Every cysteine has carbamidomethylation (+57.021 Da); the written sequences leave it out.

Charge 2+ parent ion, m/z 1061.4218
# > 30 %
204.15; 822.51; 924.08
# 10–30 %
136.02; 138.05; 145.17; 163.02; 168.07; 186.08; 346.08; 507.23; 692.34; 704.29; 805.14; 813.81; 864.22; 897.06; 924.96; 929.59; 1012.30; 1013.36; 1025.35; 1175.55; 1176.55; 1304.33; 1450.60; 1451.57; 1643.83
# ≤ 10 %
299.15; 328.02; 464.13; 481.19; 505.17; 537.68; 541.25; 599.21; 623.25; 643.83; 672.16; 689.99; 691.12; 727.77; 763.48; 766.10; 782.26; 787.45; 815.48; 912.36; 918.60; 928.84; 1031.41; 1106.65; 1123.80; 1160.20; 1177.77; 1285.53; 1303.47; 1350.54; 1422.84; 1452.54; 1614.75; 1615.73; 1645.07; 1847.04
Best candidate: ETDYYFQYTECDSTGSR (confidence 0.90)
Monoisotopic mass: 2120.8269 Da; Precursor error: +1.0 ppm; Share of listed intensity explained: 17%; Bonds covered: 7 of 16; Protein match: Uncharacterized protein isoform X1 (elapor2a, A0AB32T786); Residues: 44-60; Species: Danio rerio; Precursor neutral mass: 2120.829 Da; Order taken from the database: E1-D3, T9-E10, C11-D12, S13-R17
Interpreted peaks: 136.02 (immonium Y), 328.02 (b3-H2O), 346.08 (b3), 481.19 (a4), 507.23 (y5), 672.16 (b5), 782.26 (y7), 1012.30 (y9), 1175.55 (y10), 1285.53 (y11-H2O), 1303.47 (y11), 1450.60 (y12), 1451.57 (y12 isotope)

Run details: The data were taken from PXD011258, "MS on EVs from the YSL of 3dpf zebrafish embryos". Taxonomy: Danio rerio. Experimental condition: material: extracellular vesicles. The proteins were cleaved with trypsin. Instrument = LTQ Orbitrap; fragmentation = HCD. Fragment tolerance: 0.5 m/z.